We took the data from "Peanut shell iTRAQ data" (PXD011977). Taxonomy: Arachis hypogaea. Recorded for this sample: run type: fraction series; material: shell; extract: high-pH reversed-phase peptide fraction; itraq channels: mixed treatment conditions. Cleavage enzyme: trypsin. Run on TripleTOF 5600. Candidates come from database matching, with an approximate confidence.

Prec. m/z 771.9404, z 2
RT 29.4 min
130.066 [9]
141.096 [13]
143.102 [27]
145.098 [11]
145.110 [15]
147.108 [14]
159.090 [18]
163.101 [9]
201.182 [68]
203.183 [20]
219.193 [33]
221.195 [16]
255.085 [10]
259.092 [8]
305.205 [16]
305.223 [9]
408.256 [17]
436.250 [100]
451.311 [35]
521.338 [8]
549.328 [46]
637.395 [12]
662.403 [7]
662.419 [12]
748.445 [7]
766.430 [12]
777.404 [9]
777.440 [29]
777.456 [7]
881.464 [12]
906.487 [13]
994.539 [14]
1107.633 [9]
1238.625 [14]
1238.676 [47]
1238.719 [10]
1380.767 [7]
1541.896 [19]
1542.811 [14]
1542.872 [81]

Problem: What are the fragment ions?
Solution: 451.311 (y1 +K[+304.2054]), 637.395 (y2 +W), 766.430 (y3 +E), 881.464 (y4 +D), 994.539 (y5 +L), 1107.633 (y6 +I), 436.250 (b1 +[+304.2054]-M), 549.328 (b2 +I), 662.419 (b3 +L), 777.456 (b4 +D), 906.487 (b5 +E), 408.256 (a1), 521.338 (a2), 1542.872 (precursor), 159.090 (W immonium)

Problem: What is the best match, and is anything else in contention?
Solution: [+304.2054]-MILDEWK[+304.2054]
Match probability: 99%
Alternative assignments: nothing close

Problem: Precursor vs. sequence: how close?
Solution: -4.8 ppm, based on a calculated m/z of 771.9441.

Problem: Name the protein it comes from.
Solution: Elongation factor 1-gamma (Ahy_B08g089274, A0A444XX41), residues 297 to 303 (not unique: other genes encoding it, 2).